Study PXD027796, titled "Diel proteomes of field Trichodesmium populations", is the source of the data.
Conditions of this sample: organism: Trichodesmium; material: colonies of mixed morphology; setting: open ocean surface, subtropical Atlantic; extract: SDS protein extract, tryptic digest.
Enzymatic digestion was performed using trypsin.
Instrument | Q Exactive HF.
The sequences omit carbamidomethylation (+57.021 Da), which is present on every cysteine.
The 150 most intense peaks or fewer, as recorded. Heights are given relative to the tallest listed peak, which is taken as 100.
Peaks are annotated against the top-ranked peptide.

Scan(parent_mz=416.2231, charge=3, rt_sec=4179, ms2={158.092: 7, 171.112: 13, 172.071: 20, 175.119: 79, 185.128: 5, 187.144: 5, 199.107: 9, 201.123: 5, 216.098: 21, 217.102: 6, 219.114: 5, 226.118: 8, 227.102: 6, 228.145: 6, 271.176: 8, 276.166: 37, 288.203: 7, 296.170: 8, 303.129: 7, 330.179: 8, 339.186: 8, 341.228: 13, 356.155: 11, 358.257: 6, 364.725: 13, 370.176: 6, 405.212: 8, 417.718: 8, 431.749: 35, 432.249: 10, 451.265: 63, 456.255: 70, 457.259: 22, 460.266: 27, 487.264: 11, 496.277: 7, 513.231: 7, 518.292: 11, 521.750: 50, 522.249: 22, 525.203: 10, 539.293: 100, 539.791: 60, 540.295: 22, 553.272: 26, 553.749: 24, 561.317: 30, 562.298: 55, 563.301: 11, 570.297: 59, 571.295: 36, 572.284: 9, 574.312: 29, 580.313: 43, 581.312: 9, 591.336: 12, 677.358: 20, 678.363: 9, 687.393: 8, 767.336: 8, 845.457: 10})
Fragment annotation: [(175.12, "y(1)"), (456.26, "b(4)"), (451.27, "y(3)"), (570.30, "b(5)"), (562.30, "y(4)-H2O"), (580.31, "y(4)"), (553.27, "b(5)-NH3"), (457.26, "b(4) isotope"), (677.36, "y(5)"), (341.23, "b(3)"), (563.30, "y(4)-H2O isotope"), (199.11, "int PE-CO"), (581.31, "y(4) isotope"), (678.36, "y(5) isotope"), (339.19, "y(5)^2"), (330.18, "y(5)-H2O^2"), (271.18, "y(2)-NH3"), (158.09, "y(1)-NH3"), (288.20, "y(2)"), (228.15, "b(2)"), (227.10, "int PE"), (185.13, "int AL")]
Likeliest peptide: RALDNPEYIR
Match probability: 0.99
Modifications: none
Formula: C54H87N17O17
Theoretical neutral mass: 1245.6466 Da
Cleavages seen: 8 of 9
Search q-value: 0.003